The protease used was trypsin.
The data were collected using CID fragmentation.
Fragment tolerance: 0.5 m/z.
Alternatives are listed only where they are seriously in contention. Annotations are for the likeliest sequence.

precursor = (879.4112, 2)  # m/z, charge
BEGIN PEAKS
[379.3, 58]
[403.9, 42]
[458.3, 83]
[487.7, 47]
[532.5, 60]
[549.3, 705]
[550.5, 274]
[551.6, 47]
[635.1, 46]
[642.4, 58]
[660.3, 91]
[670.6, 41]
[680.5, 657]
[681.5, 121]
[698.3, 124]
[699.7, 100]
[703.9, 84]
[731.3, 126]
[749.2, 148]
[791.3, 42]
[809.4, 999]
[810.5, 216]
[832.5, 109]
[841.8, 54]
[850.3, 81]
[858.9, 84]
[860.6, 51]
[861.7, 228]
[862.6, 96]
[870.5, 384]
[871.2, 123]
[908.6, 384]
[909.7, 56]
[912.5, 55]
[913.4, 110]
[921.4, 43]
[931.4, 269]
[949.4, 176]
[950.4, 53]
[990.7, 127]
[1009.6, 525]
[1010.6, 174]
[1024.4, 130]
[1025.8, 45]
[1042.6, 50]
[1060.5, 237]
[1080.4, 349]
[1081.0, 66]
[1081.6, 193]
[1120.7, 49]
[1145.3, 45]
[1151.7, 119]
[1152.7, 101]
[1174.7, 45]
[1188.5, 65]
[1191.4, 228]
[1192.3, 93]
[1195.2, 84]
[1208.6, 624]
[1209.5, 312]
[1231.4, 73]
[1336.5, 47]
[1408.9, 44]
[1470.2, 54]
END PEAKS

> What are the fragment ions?
549.3 -> y5, 680.5 -> y6, 809.4 -> y7, 908.6 -> y8, 1009.6 -> y9, 1080.4 -> y10, 1151.7 -> y11, 1208.6 -> y12, 749.2 -> b8, 850.3 -> b9, 949.4 -> b10, 791.3 -> y7-18, 660.3 -> b7-18, 731.3 -> b8-18, 832.5 -> b9-18, 931.4 -> b10-18, 1060.5 -> b11-18, 921.4 -> a10, 1191.4 -> b12-18 or y12-17, 870.5 -> prec-18^2+, 871.2 -> prec-17^2+, 550.5 -> y5 13C, 681.5 -> y6 13C, 810.5 -> y7 13C, 909.7 -> y8 13C, 950.4 -> b10 13C, 1010.6 -> y9 13C, 1152.7 -> y11 13C

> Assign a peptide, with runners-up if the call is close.
  FDSSIGAATVEMPYGGR (confidence 0.99)

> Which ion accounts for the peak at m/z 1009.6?
m/z 1009.6 = y9; the last 9 residues (TVEMPYGGR), charge 1+.

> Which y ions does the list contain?
y5, y6, y7, y8, y9, y10, y11 and y12.

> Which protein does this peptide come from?
Phosphoribosylformylglycinamidine synthase (SAMN02745229_03150, A0A1M6BFQ8, Butyrivibrio fibrisolvens), residues 675 to 691.

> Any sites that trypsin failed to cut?
No site was missed.